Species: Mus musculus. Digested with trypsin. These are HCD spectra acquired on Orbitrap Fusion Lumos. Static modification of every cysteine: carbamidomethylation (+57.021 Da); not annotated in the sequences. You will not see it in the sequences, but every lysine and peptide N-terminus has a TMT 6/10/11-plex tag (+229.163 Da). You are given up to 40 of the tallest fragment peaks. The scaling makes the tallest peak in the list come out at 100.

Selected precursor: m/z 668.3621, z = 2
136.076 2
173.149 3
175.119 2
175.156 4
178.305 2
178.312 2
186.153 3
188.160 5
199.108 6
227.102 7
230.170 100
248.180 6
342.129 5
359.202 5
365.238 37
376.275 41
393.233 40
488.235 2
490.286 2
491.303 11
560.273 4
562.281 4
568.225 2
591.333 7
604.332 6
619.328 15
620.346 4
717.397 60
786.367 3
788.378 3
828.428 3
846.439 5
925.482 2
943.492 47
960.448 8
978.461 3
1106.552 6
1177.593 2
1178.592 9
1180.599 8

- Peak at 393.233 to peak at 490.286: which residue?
  Here the gap is 97.053, a match for proline (P) with its residue mass of 97.053.

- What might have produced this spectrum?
  YPEPEDK (confidence 99%)

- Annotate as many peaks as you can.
  376.275 -> y1 | 491.303 -> y2 | 620.346 -> y3 | 717.397 -> y4 | 359.202 -> y4++ | 846.439 -> y5 | 943.492 -> y6 | 393.233 -> b1 | 490.286 -> b2 | 619.328 -> b3 | 960.448 -> b6 | 828.428 -> y5-H2O | 925.482 -> y6-H2O | 365.238 -> a1 | 591.333 -> a3 | 199.108 -> internal PE-CO | 227.102 -> internal PE | 342.129 -> internal PED | 568.225 -> internal PEPED | 136.076 -> imm Y | 230.170 -> intact tag

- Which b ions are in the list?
  b1, b2, b3 and b6.

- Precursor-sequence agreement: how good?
  Error -2.0 ppm vs. calculated m/z 668.3635.